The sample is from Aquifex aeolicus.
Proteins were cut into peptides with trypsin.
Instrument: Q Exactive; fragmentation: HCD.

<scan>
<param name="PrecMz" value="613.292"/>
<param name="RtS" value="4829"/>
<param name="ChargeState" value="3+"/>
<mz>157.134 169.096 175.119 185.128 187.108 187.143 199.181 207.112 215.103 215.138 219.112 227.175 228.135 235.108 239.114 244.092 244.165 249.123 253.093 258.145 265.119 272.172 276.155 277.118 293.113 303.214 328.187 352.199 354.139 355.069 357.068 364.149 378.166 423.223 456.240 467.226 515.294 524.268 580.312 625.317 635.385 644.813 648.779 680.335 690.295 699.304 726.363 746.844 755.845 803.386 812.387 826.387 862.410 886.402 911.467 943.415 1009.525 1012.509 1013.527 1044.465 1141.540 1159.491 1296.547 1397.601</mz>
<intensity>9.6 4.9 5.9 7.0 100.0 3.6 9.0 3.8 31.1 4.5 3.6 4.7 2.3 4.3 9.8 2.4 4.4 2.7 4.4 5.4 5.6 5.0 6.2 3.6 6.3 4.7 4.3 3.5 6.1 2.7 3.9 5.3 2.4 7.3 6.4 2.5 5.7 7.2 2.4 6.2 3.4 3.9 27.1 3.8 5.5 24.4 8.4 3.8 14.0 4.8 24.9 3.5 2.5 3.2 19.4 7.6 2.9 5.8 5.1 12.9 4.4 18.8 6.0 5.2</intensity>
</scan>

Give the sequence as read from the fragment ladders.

Precursor m/z 613.292, charge 3+, neutral mass 1836.854 Da.

Starting from water plus a proton (19.018), the y series reads from the C-terminus:
y2 276.155: +257.137 = maybe E + K, or R + T; order not shown
y3 423.223: +147.068 = F
y4 524.268: +101.045 = T
y5 625.317: +101.049 = T
y6 726.363: +101.046 = T
y7 886.402: +160.039 = C(+57.02)
y8 943.415: +57.013 = G
y9 1044.465: +101.050 = T
y10 1159.491: +115.026 = D
y11 1296.547: +137.056 = H
y12 1397.601: +101.054 = T
Remainder from the last y ion to MH+: 440.26 = a gap that this step does not resolve

Reading the b ions from the N-terminus, with a proton (1.007) as the start:
b2 215.103: +214.096 = maybe D + V; order not shown
b3 328.187: +113.084 = L/I

From b 328.187, y 1397.601 and the neutral mass: 113.08 = L/I

What the steps support is [214.096 Da]LLTHDTGC[Carbamidomethyl]TTTF[257.137 Da]; they leave the rest open. I and L are not distinguished.

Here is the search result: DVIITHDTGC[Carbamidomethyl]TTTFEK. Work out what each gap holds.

DV weighs 214.095, for the gap of 214.096.
EK weighs 257.138, for the gap of 257.137.
Peptide mass: 1836.856 Da (calculated).

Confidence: very strong, 99%
Interpreted peaks: 187.108 = a2, 215.103 = b2, 648.779 = y11^2, 812.387 = y14^2, 699.304 = y12^2, 1159.491 = y10, 755.845 = y13^2, 1044.465 = y9, 239.114 = internal-TH, 199.181 = internal-II-CO, 726.363 = y6, 943.415 = y8, 423.223 = y3, 524.268 = y4, 625.317 = y5, 276.155 = y2, 354.139 = internal-THD, 1296.547 = y11, 690.295 = y12-H2O^2, 258.145 = y2-H2O, 1397.601 = y12, 803.386 = y14-H2O^2, 227.175 = internal-II, 215.138 = internal-IT, 253.093 = internal-HD, 328.187 = b3, 746.844 = y13-H2O^2, 277.118 = internal-FE, 187.143 = internal-IT-CO, 352.199 = internal-ITH, 886.402 = y7, 249.123 = internal-TF, 467.226 = internal-ITHD, 378.166 = internal-TFE